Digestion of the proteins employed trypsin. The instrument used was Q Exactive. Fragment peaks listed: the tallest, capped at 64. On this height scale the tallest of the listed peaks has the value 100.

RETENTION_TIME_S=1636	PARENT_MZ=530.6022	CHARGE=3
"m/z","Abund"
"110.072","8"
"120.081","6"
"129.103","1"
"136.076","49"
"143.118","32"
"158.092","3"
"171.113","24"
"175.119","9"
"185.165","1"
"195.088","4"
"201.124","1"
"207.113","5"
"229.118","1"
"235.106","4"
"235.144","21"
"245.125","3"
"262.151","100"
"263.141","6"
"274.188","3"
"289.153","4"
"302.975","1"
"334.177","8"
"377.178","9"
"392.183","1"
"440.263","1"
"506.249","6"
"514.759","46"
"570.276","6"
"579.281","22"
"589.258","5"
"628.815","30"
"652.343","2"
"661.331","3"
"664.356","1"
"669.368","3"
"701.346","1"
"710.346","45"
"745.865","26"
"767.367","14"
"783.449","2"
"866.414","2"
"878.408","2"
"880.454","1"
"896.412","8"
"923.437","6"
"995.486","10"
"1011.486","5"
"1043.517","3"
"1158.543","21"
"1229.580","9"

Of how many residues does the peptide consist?
Its length is 14 residues.

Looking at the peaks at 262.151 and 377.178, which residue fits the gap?
Difference 115.027, in line with aspartate (D) (residue mass 115.027).

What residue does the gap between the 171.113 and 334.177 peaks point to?
Observed 163.064, residue mass 163.063, matched to tyrosine (Y).

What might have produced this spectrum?
VAYVEPSVRPDDSR, probability 0.99

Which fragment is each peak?
136.076 immonium Y
143.118 a2
158.092 y1-NH3
171.113 b2
175.119 y1
201.124 internal-VE-CO
207.113 internal-AY-CO
229.118 internal-VE
235.106 internal-AY
235.144 internal-YV-CO
245.125 y2-NH3
262.151 y2
263.141 internal-YV
334.177 b3
377.178 y3
392.183 internal-YVE
440.263 internal-PSVR
506.249 y9-NH3++
514.759 y9++
570.276 y10-H2O++
579.281 y10++
589.258 y5
628.815 y11++
652.343 internal-PSVRPD
701.346 y12-H2O++
710.346 y12++
745.865 y13++
1011.486 y9-NH3

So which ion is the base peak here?
The peak at m/z 262.151 is the ion y2, which here means the last 2 residues (SR), charge 1+.

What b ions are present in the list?
b2 and b3.

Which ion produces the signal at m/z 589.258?
It is y5 at m/z 589.258: the last 5 residues (PDDSR), charge 1+.